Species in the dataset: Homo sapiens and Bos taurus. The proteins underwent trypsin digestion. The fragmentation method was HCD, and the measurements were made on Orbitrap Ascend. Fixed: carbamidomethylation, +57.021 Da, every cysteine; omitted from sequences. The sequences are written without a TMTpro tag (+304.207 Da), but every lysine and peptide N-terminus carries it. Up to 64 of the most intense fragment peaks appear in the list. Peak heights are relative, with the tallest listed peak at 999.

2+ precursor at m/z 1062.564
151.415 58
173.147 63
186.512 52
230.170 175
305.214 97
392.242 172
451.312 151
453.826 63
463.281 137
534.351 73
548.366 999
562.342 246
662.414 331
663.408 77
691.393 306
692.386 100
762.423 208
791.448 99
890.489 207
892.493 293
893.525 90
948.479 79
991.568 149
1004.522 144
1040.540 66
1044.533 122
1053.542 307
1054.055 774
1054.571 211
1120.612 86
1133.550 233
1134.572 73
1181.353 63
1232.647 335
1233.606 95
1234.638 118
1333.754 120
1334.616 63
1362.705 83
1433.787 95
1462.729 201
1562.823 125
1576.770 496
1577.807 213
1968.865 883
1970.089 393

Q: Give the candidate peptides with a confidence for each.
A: SAVEAQNEVTENPK (99%)

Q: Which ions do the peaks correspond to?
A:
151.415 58 n/a
173.147 63 n/a
186.512 52 n/a
230.170 175 n/a
305.214 97 tag ion
392.242 172 b1
451.312 151 y1
453.826 63 n/a
463.281 137 b2
534.351 73 a3
548.366 999 y2
562.342 246 b3
662.414 331 y3
663.408 77 n/a
691.393 306 b4
692.386 100 n/a
762.423 208 b5
791.448 99 y4
890.489 207 b6
892.493 293 y5
893.525 90 n/a
948.479 79 n/a
991.568 149 y6
1004.522 144 b7
1040.540 66 n/a
1044.533 122 n/a
1053.542 307 precursor-H2O++
1054.055 774 precursor-NH3++
1054.571 211 n/a
1120.612 86 y7
1133.550 233 b8
1134.572 73 n/a
1181.353 63 n/a
1232.647 335 b9
1233.606 95 n/a
1234.638 118 y8
1333.754 120 n/a
1334.616 63 n/a
1362.705 83 y9
1433.787 95 n/a
1462.729 201 b11
1562.823 125 y11
1576.770 496 b12
1577.807 213 n/a
1968.865 883 n/a
1970.089 393 n/a

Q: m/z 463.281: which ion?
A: The m/z 463.281 peak is b2, meaning the first 2 residues (SA), charge 1+.

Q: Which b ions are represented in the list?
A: b1, b2, b3, b4, b5, b6, b7, b8, b9, b11 and b12.

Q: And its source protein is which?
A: Leucine-rich repeat flightless-interacting protein 1 (LRRFIP1, Q32MZ4, Homo sapiens), residues 618 to 631.

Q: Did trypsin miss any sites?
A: No.